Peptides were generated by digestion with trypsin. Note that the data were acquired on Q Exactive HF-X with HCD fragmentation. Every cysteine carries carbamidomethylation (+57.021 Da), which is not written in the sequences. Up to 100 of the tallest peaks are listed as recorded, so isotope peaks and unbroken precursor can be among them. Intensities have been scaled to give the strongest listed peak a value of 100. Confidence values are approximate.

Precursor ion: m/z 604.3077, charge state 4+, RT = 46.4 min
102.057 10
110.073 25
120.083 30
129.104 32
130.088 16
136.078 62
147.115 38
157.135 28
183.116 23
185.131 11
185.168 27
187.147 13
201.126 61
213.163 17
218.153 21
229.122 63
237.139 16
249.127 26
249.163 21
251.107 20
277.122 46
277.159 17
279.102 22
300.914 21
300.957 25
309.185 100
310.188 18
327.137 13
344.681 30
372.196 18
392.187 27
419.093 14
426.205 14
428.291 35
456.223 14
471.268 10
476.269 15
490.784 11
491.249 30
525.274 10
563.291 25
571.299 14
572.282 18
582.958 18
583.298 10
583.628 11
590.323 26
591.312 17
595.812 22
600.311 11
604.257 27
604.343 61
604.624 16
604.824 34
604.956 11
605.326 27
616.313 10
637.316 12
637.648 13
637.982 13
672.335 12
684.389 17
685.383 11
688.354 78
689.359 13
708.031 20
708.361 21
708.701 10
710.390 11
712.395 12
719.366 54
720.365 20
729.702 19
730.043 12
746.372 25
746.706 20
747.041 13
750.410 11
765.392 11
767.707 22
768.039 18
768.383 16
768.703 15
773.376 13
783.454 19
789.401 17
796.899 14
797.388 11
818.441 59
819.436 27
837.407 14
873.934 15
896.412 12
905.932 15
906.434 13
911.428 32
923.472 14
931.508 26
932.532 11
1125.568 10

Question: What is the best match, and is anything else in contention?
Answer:
- IDYIVHQMAM(ox)AGLDQHM(ox)PLAK (probable, 95%)
- IDYIVHQM(ox)AMAGLDQHM(ox)PLAK (outside chance, 5%)
The site of the modification is ambiguous.

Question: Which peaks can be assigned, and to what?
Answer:
147.115  y1
218.153  y2
428.291  y4
712.395  y6
563.291  y10++
672.335  y12++
773.376  y14++
837.407  y15++
905.932  y16++
637.316  y17+++
767.707  y20+++
229.122  b2
392.187  b3
129.104  y1-H2O
130.088  y1-NH3
873.934  y16-CH4SO++
911.428  b16-H2O++
201.126  a2
110.073  imm H
136.078  imm Y
637.648  y17+++ isotope
637.982  y17+++ 2nd isotope
768.039  y20+++ isotope
906.434  y16++ isotope
Probably mixed in: RPGEEVENLTPDIMGR, charge 3, m/z 604.98; its peaks: y4 476.269, y6 688.354, y7 789.401, b7 797.388, b10 1125.568